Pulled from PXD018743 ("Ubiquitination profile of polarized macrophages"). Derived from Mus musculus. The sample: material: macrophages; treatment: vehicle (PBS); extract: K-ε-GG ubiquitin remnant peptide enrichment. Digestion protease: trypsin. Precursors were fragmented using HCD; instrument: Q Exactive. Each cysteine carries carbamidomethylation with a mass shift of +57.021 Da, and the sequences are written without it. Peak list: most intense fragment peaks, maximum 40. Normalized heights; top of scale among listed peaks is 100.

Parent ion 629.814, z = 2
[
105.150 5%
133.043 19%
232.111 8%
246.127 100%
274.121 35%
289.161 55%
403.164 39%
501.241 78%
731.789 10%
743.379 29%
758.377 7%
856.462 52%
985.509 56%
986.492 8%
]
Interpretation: CLELK(+114.04)PDNR
How sure: 99%
Molecular formula: C51H87N17O18S
Theoretical neutral mass: 1257.6136 Da
Backbone bonds with an ion: 5 of 8
Protein match: Peroxisomal targeting signal 1 receptor (Pex5, O09012)
Order taken from the database: C1-L2, P6-D7, N8-R9
Peaks accounted for:
133.043  a1
246.127  a2
274.121  b2
289.161  y2
403.164  b3
501.241  y4
743.379  y5
856.462  y6
985.509  y7